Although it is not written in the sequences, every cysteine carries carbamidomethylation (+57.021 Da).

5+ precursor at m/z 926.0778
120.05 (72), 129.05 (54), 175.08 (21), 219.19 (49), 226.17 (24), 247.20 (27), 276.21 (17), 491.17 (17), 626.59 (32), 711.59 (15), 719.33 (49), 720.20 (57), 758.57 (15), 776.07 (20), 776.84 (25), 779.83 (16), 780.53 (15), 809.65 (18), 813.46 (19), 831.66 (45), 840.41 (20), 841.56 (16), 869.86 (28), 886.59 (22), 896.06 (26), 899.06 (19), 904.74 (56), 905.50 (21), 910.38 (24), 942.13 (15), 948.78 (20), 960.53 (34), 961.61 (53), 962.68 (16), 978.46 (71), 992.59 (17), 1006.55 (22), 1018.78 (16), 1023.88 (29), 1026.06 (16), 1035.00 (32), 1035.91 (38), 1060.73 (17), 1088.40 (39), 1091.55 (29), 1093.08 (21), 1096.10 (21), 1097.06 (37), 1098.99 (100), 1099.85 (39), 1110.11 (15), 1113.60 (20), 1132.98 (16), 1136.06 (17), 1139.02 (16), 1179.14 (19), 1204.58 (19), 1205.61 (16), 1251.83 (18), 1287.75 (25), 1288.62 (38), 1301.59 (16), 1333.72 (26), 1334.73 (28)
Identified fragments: 175.08 is y1+; 813.46 is y7+; 960.53 is y8+; 1088.40 is y9+; 1251.83 is y10+; 626.59 is y10++; 776.07 is y13++; 978.46 is y16++; 1035.00 is y17++; 910.38 is y22+++; 1023.88 is y25+++; 1098.99 is y27+++; 1287.75 is y32+++; 247.20 is b2+; 491.17 is b4+; 1204.58 is b10+; 1333.72 is b11+; 779.83 is b13++; 219.19 is a2+; 719.33 is y12++ or b18+++; 120.05 is immonium F; 1205.61 is b10+ iso1
Sequence: VFDEFKPLVEEPQNLIKQNCELFEQ[+0.9840]LGEYKFQNALLVR (60%); VFDEFKPLVEEPQNLIKQ[+0.9840]NCELFEQLGEYKFQNALLVR (10%); VFDEFKPLVEEPQ[+0.9840]NLIKQNCELFEQLGEYKFQNALLVR (10%); VFDEFKPLVEEPQN[+0.9840]LIKQNCELFEQLGEYKFQNALLVR (5%)
From protein: Albumin (ALB, P02768)
Residues: 397-434
Measured neutral mass: 4625.353 Da

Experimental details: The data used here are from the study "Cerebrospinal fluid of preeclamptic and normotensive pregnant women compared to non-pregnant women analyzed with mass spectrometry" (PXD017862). Organism(s): Homo sapiens. Conditions of this sample: material: cerebrospinal fluid; clinical group: non-pregnant. For digestion, trypsin was used. Which instrument and fragmentation? Orbitrap Fusion Lumos and HCD. Fragment tolerance: 0.5 m/z.